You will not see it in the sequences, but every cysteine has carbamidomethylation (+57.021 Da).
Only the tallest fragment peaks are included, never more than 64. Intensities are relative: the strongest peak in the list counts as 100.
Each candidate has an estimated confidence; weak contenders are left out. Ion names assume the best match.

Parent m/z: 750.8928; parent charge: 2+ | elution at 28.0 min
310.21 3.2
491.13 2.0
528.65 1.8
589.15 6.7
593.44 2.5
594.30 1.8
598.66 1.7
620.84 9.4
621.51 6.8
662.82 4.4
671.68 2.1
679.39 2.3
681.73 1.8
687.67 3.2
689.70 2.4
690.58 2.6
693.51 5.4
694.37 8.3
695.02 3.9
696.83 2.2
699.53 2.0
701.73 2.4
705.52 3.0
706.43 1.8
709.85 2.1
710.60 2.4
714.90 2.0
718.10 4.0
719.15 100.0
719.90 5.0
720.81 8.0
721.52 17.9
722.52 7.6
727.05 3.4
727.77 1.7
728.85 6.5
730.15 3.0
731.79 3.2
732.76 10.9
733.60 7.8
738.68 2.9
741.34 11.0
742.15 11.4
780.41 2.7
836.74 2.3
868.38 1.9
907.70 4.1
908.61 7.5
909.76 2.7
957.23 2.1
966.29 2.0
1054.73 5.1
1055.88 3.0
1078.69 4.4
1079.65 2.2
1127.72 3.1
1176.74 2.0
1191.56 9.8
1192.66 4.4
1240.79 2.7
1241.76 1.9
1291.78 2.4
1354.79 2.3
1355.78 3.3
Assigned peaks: 310.21: y2 | 593.44: y5 | 721.52: y6 | 836.74: y7 | 907.70: y8 | 1054.73: y9 | 1240.79: y11 | 620.84: y11^2 | 694.37: y12^2 | 780.41: b7 | 908.61: b8 | 1078.69: b10 | 1191.56: b11 | 1354.79: b12 | 742.15: p-H2O^2 | 722.52: y6 iso1 | 909.76: b8 iso1 | 1055.88: y9 iso1 | 1079.65: b10 iso1 | 1192.66: b11 iso1 | 1241.76: y11 iso1
Shortlist:
1) IFGEM(ox)ADKGLIYK 99%
Molecular formula: C69H109N15O20S
Mass error: +1.1 ppm
Matched intensity: 32%
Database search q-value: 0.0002
Observed mass: 1499.771 Da
Order taken from the database: G3-E4, G9-L10

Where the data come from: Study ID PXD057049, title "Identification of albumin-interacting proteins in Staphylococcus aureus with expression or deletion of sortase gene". Source organism: Staphylococcus aureus. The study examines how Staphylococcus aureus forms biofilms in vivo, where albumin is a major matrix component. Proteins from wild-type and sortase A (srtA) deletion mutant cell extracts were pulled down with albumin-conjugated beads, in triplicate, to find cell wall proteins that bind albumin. Recorded for this sample: genotype: wild type; treatment: albumin bait; extract: albumin pull-down. The proteins were cleaved with trypsin. MS2 spectra: CID, acquired on LTQ Orbitrap Elite. Fragment tolerance: 0.5 m/z.